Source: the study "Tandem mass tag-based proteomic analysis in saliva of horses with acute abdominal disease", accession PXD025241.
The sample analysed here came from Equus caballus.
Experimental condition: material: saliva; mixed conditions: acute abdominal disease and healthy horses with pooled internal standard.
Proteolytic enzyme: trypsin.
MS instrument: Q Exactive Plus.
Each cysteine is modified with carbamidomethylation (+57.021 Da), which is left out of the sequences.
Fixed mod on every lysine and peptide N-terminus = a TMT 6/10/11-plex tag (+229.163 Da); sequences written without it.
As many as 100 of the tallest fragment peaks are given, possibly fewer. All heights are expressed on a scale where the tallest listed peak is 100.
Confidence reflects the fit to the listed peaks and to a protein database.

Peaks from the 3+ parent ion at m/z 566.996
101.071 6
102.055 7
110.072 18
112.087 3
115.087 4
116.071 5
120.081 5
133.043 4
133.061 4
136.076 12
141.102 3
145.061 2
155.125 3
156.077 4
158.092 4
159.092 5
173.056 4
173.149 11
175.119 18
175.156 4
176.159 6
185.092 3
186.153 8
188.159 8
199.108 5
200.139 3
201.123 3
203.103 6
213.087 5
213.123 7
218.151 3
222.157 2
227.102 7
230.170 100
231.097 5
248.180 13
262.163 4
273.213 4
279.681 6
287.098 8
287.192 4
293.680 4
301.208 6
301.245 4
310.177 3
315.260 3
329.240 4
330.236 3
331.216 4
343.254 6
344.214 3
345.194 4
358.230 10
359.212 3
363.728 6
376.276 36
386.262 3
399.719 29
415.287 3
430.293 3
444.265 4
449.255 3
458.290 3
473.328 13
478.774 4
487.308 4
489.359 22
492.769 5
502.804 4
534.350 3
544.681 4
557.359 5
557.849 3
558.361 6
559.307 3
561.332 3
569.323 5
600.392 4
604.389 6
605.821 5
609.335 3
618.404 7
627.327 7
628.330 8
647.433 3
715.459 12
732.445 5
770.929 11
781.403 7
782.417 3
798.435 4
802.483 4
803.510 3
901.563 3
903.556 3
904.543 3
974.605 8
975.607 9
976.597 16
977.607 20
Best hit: AREPDVSPELK, probability 0.50; or AREPDVSPEIK, probability 0.50
Leucine and isoleucine cannot be told apart here.
Identified fragments under the best match: 376.276 -> y1 +K, 489.359 -> y2 +L, 618.404 -> y3 +E, 715.459 -> y4 +P, 358.230 -> y4++, 802.483 -> y5 +S, 901.563 -> y6 +V, 301.208 -> b1 +A, 293.680 -> b3++ +RE, 798.435 -> b5 +PD, 399.719 -> b5++, 449.255 -> b6++ +V, 492.769 -> b7++ +S, 605.821 -> b9++ +PE, 600.392 -> y3-H2O, 569.323 -> b3-NH3, 781.403 -> b5-NH3, 273.213 -> a1, 558.361 -> a3, 561.332 -> prec-NH3+++, 102.055 -> E immonium, 112.087 -> R-NH3 immonium, 230.170 -> cleaved tag